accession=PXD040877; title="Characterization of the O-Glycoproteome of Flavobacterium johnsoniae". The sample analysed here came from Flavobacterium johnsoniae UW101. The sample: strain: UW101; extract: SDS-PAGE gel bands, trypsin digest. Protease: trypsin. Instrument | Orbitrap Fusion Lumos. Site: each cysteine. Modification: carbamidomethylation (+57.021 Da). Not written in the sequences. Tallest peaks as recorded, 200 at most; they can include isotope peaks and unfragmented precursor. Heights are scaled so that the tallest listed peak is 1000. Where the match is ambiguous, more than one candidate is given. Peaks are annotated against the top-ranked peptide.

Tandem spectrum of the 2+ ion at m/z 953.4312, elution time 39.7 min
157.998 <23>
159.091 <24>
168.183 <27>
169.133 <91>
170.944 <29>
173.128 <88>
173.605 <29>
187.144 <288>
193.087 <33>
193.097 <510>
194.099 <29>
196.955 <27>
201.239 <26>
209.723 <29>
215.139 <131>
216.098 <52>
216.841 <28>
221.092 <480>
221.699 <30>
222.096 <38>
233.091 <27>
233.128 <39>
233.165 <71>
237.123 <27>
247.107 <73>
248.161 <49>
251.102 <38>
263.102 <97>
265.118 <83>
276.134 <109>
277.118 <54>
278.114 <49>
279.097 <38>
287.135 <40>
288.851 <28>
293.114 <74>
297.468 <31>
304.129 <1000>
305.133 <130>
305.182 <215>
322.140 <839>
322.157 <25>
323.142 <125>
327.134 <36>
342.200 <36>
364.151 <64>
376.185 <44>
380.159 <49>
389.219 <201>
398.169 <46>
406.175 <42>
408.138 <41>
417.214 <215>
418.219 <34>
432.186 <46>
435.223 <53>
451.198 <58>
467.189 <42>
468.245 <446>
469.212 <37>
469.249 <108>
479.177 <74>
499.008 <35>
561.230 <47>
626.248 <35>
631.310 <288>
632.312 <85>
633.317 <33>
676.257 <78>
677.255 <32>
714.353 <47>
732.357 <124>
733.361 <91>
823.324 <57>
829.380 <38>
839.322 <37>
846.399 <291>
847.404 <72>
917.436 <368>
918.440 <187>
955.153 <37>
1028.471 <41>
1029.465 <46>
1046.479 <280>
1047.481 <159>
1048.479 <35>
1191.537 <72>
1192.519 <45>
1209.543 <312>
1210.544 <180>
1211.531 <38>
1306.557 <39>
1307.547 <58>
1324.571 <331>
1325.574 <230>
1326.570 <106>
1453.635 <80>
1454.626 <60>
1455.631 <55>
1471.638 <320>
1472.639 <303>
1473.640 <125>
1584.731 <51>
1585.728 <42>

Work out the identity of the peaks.
248.161 -> y2+ +TK | 305.182 -> y3+ +G | 468.245 -> y4+ +Y | 631.310 -> y5+ +Y | 732.357 -> y6+ +T | 846.399 -> y7+ +N | 917.436 -> y8+ +A | 1046.479 -> y9+ +E | 1209.543 -> y10+ +Y | 1324.571 -> y11+ +D | 1471.638 -> y12+ +F | 1584.731 -> y13+ +I | 221.092 -> b2+ +GY | 322.140 -> b3+ +T | 435.223 -> b4+ +I | 714.353 -> y6-H2O+ | 829.380 -> y7-NH3+ | 1028.471 -> y9-H2O+ | 1191.537 -> y10-H2O+ | 1192.519 -> y10-NH3+ | 1306.557 -> y11-H2O+ | 1307.547 -> y11-NH3+ | 1453.635 -> y12-H2O+ | 304.129 -> b3-H2O+ | 417.214 -> b4-H2O+ | 193.097 -> a2+ | 187.144 -> TI-CO internal | 215.139 -> TI internal | 216.098 -> NT internal | 237.123 -> YT-CO internal | 247.107 -> YT-H2O internal | 251.102 -> DY-CO internal | 263.102 -> FD internal | 265.118 -> YT internal | 279.097 -> DY internal | 287.135 -> ANT internal | 293.114 -> YE internal | 327.134 -> YY internal | 364.151 -> YEA internal | 376.185 -> IFD internal | 408.138 -> DYE internal | 479.177 -> DYEA internal | 194.099 -> a2+ isotope | 222.096 -> b2+ isotope | 305.133 -> b3-H2O+ isotope | 323.142 -> b3+ isotope | 418.219 -> b4-H2O+ isotope | 469.249 -> y4+ isotope | 632.312 -> y5+ isotope | 633.317 -> y5+ 2nd isotope | 733.361 -> y6+ isotope | 847.404 -> y7+ isotope | 918.440 -> y8+ isotope | 1029.465 -> y9-H2O+ isotope | 1047.481 -> y9+ isotope | 1048.479 -> y9+ 2nd isotope | 1210.544 -> y10+ isotope | 1325.574 -> y11+ isotope | 1326.570 -> y11+ 2nd isotope | 1454.626 -> y12-H2O+ isotope | 1455.631 -> y12-H2O+ 2nd isotope | 1472.639 -> y12+ isotope | 1473.640 -> y12+ 2nd isotope | 1585.728 -> y13+ isotope

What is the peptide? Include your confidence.
GYTIFDYEANTYYGTK
Posterior probability: 0.99
Also possible: -

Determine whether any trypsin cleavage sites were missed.
None.